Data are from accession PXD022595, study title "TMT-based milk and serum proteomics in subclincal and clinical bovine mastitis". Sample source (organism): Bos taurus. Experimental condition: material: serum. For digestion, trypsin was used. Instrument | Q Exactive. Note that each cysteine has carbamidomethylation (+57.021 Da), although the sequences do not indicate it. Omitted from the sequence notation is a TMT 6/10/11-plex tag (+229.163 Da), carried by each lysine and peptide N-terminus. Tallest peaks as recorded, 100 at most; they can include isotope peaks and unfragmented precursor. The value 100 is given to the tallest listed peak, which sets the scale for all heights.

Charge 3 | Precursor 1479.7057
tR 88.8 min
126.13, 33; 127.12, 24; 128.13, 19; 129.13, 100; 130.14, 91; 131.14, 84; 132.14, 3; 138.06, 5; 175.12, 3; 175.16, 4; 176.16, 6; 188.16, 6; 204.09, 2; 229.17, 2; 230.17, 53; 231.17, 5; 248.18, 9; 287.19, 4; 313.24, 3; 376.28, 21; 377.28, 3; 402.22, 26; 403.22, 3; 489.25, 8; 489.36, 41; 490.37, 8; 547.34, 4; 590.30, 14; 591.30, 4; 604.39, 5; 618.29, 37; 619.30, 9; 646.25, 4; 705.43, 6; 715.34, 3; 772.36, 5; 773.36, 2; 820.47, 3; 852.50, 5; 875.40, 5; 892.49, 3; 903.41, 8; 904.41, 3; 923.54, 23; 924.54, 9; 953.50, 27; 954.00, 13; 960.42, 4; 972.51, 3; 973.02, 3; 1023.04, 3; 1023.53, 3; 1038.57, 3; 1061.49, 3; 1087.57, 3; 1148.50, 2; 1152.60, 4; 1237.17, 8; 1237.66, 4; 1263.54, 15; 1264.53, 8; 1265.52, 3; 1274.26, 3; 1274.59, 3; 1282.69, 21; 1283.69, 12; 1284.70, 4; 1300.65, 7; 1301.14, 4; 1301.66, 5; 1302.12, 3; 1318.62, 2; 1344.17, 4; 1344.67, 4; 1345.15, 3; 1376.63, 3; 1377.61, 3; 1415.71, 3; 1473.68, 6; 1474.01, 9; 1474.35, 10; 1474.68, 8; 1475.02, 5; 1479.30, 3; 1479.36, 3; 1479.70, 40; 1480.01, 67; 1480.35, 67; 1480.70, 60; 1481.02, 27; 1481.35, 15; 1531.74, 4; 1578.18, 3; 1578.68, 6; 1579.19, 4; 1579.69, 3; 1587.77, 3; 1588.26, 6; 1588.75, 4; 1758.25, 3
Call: GDSEPGMGTSDLGTSESPAEEETCSGKPFDAFTDLK 99%
Calculated monoisotopic mass: 4436.0768 Da | Mass error: +4.2 ppm | Cleavages seen: 27 of 35 | Source protein: Vitronectin (VTN, Q3ZBS7) | Precursor neutral mass: 4436.095 Da | Order not fixed by the main ion series: G13-E16, P18-E21, S25-G26, P28-F29
Fragment ions: reporter ion = 126.13; reporter ion = 127.12; reporter ion = 128.13; reporter ion = 129.13; reporter ion = 130.14; reporter ion = 131.14; reporter ion isotope = 132.14; whole tag = 230.17; whole tag isotope = 231.17; b1 = 287.19; y1 = 376.28; y1 isotope = 377.28; b2 = 402.22; b2 isotope = 403.22; b3 = 489.25; y2 = 489.36; y2 isotope = 490.37; a4 = 590.30; a4 isotope = 591.30; y3 = 604.39; b4 = 618.29; b4 isotope = 619.30; y4 = 705.43; b5 = 715.34; b6 = 772.36; b6 isotope = 773.36; y10 2+ = 820.47; y5 = 852.50; y12 2+ = 892.49; b7 = 903.41; b7 isotope = 904.41; y6 = 923.54; y6 isotope = 924.54; b8 = 960.42; y13 2+ = 972.51; y14 2+ = 1023.04; y14 2+ isotope = 1023.53; y7 = 1038.57; b9 = 1061.49; y15 2+ = 1087.57; b10 = 1148.50; b11 = 1263.54; y9 = 1282.69; y9 isotope = 1283.69; y9 2nd isotope = 1284.70; y19 2+ = 1300.65; y19 2+ isotope = 1301.14; y20 2+ = 1344.17; y20 2+ isotope = 1344.67; b12 = 1376.63; prec-H2O 3+ = 1473.68; prec-H2O 3+ isotope = 1474.01; prec-H2O 3+ 2nd isotope = 1474.35; prec-H2O 3+ 3rd isotope = 1474.68; prec 3+ = 1479.70; b27 2+ = 1578.18; b27 2+ isotope = 1578.68; b27 2+ 2nd isotope = 1579.19; b27 2+ 3rd isotope = 1579.69; y25 2+ = 1587.77; y25 2+ isotope = 1588.26